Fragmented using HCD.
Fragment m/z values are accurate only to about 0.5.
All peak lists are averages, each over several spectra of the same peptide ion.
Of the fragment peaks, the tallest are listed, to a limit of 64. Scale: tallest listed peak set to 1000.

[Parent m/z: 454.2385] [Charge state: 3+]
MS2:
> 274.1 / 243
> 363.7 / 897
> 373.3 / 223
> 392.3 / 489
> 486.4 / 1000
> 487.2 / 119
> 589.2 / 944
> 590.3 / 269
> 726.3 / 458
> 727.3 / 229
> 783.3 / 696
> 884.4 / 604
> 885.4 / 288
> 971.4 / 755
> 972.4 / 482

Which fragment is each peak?
274.1 = y2 +VR | 589.2 = y4 +EW | 726.3 = y5 +H | 363.7 = y5(2+) | 783.3 = y6 +G | 392.3 = y6(2+) | 884.4 = y7 +T | 971.4 = y8 +S | 486.4 = y8(2+) | 590.3 = y4 13C | 727.3 = y5 13C | 885.4 = y7 13C | 972.4 = y8 13C

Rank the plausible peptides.
LLYSTGHEWVR (0.99)